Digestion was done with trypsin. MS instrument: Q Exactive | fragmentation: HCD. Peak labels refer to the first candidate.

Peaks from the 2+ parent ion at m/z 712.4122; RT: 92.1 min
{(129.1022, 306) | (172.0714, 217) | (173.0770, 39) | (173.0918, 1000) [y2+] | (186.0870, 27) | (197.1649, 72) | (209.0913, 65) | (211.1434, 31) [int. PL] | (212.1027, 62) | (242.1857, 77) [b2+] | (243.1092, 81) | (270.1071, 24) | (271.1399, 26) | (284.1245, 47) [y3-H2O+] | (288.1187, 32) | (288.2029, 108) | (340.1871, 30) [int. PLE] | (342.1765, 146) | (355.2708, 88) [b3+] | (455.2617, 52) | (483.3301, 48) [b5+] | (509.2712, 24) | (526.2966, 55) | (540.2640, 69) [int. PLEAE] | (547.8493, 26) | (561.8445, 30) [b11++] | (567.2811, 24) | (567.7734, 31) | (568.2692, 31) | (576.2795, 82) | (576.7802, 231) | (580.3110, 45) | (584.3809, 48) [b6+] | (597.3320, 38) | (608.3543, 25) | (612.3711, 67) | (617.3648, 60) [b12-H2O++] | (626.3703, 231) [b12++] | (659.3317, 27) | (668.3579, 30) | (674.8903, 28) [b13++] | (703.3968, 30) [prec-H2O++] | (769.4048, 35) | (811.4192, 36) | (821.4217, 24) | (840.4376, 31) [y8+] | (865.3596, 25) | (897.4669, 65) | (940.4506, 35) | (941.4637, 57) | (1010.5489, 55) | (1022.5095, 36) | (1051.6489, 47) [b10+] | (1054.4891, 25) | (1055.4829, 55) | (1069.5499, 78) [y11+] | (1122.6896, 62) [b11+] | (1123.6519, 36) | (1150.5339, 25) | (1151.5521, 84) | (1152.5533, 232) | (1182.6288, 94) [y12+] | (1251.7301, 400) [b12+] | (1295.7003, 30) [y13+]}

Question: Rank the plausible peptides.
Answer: KLIGATKPLEAEPG
Certainty: 0.99

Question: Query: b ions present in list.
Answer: b2, b3, b5, b6, b10, b11, b12 and b13.

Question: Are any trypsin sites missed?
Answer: After K1; 1 in total.

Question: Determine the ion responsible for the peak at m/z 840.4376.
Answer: Ion: y8+. m/z: 840.4376. Corresponds to the last 8 residues (KPLEAEPG), charge 1+.